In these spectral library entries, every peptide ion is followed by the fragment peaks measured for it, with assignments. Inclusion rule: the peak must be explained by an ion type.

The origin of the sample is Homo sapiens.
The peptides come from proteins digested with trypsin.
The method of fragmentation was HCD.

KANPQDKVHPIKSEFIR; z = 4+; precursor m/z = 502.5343
101.071|25 = immonium Q
102.056|31 = immonium E
110.072|100 = immonium H
112.088|6 = immonium R-17
120.081|32 = immonium F
158.092|12 = y1-17
175.119|58 = y1
182.129|10 = b2-18
183.113|12 = b2-17
271.177|5 = y2-17
288.204|5 = y2
297.155|26 = b3-17
314.180|5 = b3
341.146|19 = int(PQD)
390.221|5 = y6(2+)
435.272|31 = y3
469.243|6 = int(PQDK)
480.257|11 = int(DKVH)
495.292|37 = y8(2+)
509.774|19 = b9(2+)
546.302|5 = y4-18
554.817|16 = y9-18(2+)
563.826|9 = y9(2+)
564.320|26 = y4
651.345|82 = y5
654.324|5 = b6
705.364|20 = int(PQDKVH)
734.925|8 = y12(2+)
762.409|6 = y6-17
779.442|77 = y6
847.463|11 = y14(2+)
892.528|24 = y7
989.579|59 = y8
1126.623|12 = y9
Estimated confidence: high